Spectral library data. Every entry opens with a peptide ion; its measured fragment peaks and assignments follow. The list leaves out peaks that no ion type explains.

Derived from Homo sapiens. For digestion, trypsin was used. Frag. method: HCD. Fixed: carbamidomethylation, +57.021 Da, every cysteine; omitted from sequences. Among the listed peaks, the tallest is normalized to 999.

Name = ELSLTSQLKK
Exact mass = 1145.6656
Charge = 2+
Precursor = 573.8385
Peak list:
> m/z 129.10 (I 273) = y1-18
> m/z 130.09 (I 152) = y1-17
> m/z 147.11 (I 179) = y1
> m/z 173.13 (I 310) = internal LS-28
> m/z 201.12 (I 104) = internal LS
> m/z 215.14 (I 999) = a2
> m/z 216.10 (I 91) = internal SQ
> m/z 225.12 (I 219) = b2-18
> m/z 242.18 (I 167) = internal LK
> m/z 243.13 (I 137) = b2
> m/z 257.20 (I 35) = y2-18
> m/z 275.21 (I 286) = y2
> m/z 302.17 (I 30) = a3
> m/z 312.15 (I 364) = b3-18
> m/z 317.14 (I 108) = internal TSQ
> m/z 329.18 (I 67) = internal SQL
> m/z 330.16 (I 42) = b3
> m/z 352.72 (I 24) = y6^2+
> m/z 388.29 (I 124) = y3
> m/z 409.26 (I 37) = y7^2+
> m/z 425.24 (I 47) = b4-18
> m/z 430.23 (I 151) = internal LTSQ
> m/z 443.77 (I 82) = y8-18^2+
> m/z 452.78 (I 93) = y8^2+
> m/z 500.32 (I 24) = y9-18^2+
> m/z 516.35 (I 23) = y4
> m/z 526.29 (I 205) = b5-18
> m/z 564.83 (I 156) = precursor-18^2+
> m/z 585.38 (I 35) = y5-18
> m/z 603.38 (I 437) = y5
> m/z 686.42 (I 28) = y6-18
> m/z 687.40 (I 42) = y6-17
> m/z 704.43 (I 964) = y6
> m/z 817.51 (I 175) = y7
> m/z 904.54 (I 671) = y8
Conf.: 99%

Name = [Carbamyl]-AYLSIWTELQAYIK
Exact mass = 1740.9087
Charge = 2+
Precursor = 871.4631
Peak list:
> m/z 129.10 (I 81) = y1-18
> m/z 130.09 (I 137) = y1-17
> m/z 136.08 (I 995) = Y immonium
> m/z 147.11 (I 202) = y1
> m/z 159.09 (I 97) = W immonium
> m/z 173.13 (I 64) = internal LS-28
> m/z 201.12 (I 72) = internal LS
> m/z 207.11 (I 91) = internal AY-28
> m/z 231.10 (I 45) = internal TE
> m/z 235.11 (I 120) = internal AY
> m/z 242.15 (I 73) = internal LQ
> m/z 249.16 (I 108) = internal YL-28
> m/z 250.12 (I 53) = a2
> m/z 260.20 (I 157) = y2
> m/z 270.12 (I 36) = internal WT-18
> m/z 277.15 (I 95) = internal YL
> m/z 278.11 (I 999) = b2
> m/z 288.14 (I 53) = internal WT
> m/z 313.19 (I 63) = internal LQA
> m/z 344.18 (I 46) = internal TEL
> m/z 346.18 (I 405) = internal YLS-18
> m/z 353.18 (I 68) = internal ELQ-18
> m/z 363.17 (I 71) = internal QAY
> m/z 363.20 (I 60) = a3
> m/z 364.19 (I 75) = internal YLS
> m/z 371.19 (I 62) = internal ELQ
> m/z 391.20 (I 295) = b3
> m/z 399.17 (I 89) = internal WTE-18
> m/z 417.18 (I 97) = internal WTE
> m/z 423.26 (I 121) = y3
> m/z 442.23 (I 45) = internal ELQA
> m/z 460.22 (I 788) = b4-18
> m/z 472.24 (I 39) = internal TELQ
> m/z 476.25 (I 50) = internal LQAY
> m/z 478.23 (I 114) = b4
> m/z 494.30 (I 242) = y4
> m/z 530.26 (I 44) = internal IWTE
> m/z 573.30 (I 200) = b5-18
> m/z 605.33 (I 75) = y5-17
> m/z 622.36 (I 156) = y5
> m/z 735.44 (I 114) = y6
> m/z 777.40 (I 39) = b6
> m/z 864.48 (I 118) = y7
> m/z 965.53 (I 256) = y8
> m/z 1351.73 (I 128) = y11
Conf.: 99%

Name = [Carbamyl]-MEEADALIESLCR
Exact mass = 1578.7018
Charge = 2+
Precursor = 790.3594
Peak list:
> m/z 133.04 (I 67) = C(cam) immonium
> m/z 147.06 (I 280) = a1
> m/z 157.13 (I 31) = internal AL-28
> m/z 158.09 (I 68) = y1-17
> m/z 175.05 (I 539) = b1
> m/z 175.12 (I 328) = y1
> m/z 185.13 (I 45) = internal AL
> m/z 187.07 (I 50) = internal AD
> m/z 199.18 (I 53) = internal LI-28
> m/z 227.18 (I 99) = internal LI
> m/z 231.10 (I 65) = internal EE-28
> m/z 241.08 (I 98) = internal EE-18
> m/z 243.13 (I 39) = internal IE
> m/z 258.11 (I 54) = internal ADA
> m/z 259.09 (I 353) = internal EE
> m/z 298.10 (I 97) = internal EAD-18
> m/z 300.16 (I 79) = internal DAL
> m/z 304.10 (I 461) = b2
> m/z 312.12 (I 93) = internal EEA-18
> m/z 316.11 (I 134) = internal EAD
> m/z 318.12 (I 168) = y2-17
> m/z 330.13 (I 78) = internal EEA
> m/z 335.15 (I 123) = y2
> m/z 371.19 (I 45) = internal ADAL
> m/z 387.15 (I 84) = internal EADA
> m/z 433.14 (I 502) = b3
> m/z 445.16 (I 268) = internal EEAD
> m/z 448.23 (I 103) = y3
> m/z 504.18 (I 250) = b4
> m/z 518.24 (I 35) = y4-17
> m/z 535.27 (I 502) = y4
> m/z 601.19 (I 41) = b5-18
> m/z 619.20 (I 308) = b5
> m/z 646.30 (I 78) = y5-18
> m/z 647.29 (I 45) = y5-17
> m/z 664.31 (I 830) = y5
> m/z 690.24 (I 260) = b6
> m/z 777.39 (I 999) = y6
> m/z 803.33 (I 85) = b7
> m/z 890.48 (I 659) = y7
> m/z 916.42 (I 63) = b8
> m/z 961.51 (I 660) = y8
> m/z 1076.54 (I 637) = y9
> m/z 1147.58 (I 522) = y10
> m/z 1276.62 (I 226) = y11
> m/z 1405.66 (I 129) = y12
Conf.: 99%

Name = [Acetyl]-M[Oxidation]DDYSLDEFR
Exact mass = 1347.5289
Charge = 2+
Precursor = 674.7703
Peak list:
> m/z 120.08 (I 80) = F immonium
> m/z 136.08 (I 112) = Y immonium
> m/z 158.09 (I 19) = y1-17
> m/z 162.06 (I 76) = a1
> m/z 173.13 (I 20) = internal SL-28
> m/z 175.12 (I 130) = y1
> m/z 190.05 (I 999) = b1
> m/z 201.12 (I 57) = internal SL
> m/z 229.12 (I 27) = internal LD
> m/z 241.08 (I 22) = b2-64
> m/z 245.08 (I 20) = internal DE
> m/z 287.07 (I 18) = b2-18
> m/z 305.08 (I 65) = b2
> m/z 305.16 (I 21) = y2-17
> m/z 322.19 (I 202) = y2
> m/z 356.11 (I 62) = b3-64
> m/z 366.13 (I 18) = internal DYS
> m/z 394.13 (I 15) = internal DDY
> m/z 420.11 (I 173) = b3
> m/z 451.23 (I 238) = y3
> m/z 566.26 (I 183) = y4
> m/z 642.77 (I 26) = precursor-64^2+
> m/z 652.19 (I 23) = b5-18
> m/z 665.77 (I 34) = precursor-18^2+
> m/z 666.26 (I 34) = precursor-17^2+
> m/z 679.34 (I 194) = y5
> m/z 766.37 (I 530) = y6
> m/z 929.43 (I 400) = y7
> m/z 1044.46 (I 139) = y8
> m/z 1159.49 (I 619) = y9
Conf.: 99%

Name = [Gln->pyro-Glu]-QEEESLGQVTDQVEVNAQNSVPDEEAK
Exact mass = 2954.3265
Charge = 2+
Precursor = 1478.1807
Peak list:
> m/z 129.10 (I 12) = y1-18
> m/z 218.15 (I 30) = y2
> m/z 241.08 (I 44) = b2
> m/z 259.09 (I 30) = internal EE
> m/z 328.11 (I 29) = internal EES-18
> m/z 329.18 (I 28) = y3-18
> m/z 342.13 (I 23) = a3
> m/z 346.13 (I 10) = internal EES
> m/z 347.19 (I 32) = y3
> m/z 370.13 (I 34) = b3
> m/z 386.20 (I 25) = internal SLGQ
> m/z 471.17 (I 58) = a4
> m/z 476.24 (I 59) = y4
> m/z 499.17 (I 62) = b4
> m/z 542.20 (I 39) = internal PDEEA
> m/z 568.19 (I 114) = b5-18
> m/z 586.20 (I 76) = b5
> m/z 591.26 (I 12) = y5
> m/z 670.30 (I 36) = y6-18
> m/z 681.27 (I 131) = b6-18
> m/z 688.31 (I 999) = y6
> m/z 699.28 (I 42) = b6
> m/z 756.31 (I 36) = b7
> m/z 787.38 (I 64) = y7
> m/z 874.41 (I 55) = y8
> m/z 884.35 (I 23) = b8
> m/z 965.43 (I 10) = b9-18
> m/z 983.43 (I 134) = b9
> m/z 988.46 (I 57) = y9
> m/z 1084.48 (I 36) = b10
> m/z 1099.48 (I 23) = y10-17
> m/z 1116.51 (I 20) = y10
> m/z 1187.54 (I 40) = y11
> m/z 1301.60 (I 129) = y12
> m/z 1400.65 (I 29) = y13
> m/z 1426.62 (I 44) = b13
> m/z 1529.71 (I 57) = y14
> m/z 1628.77 (I 12) = y15
Conf.: 99%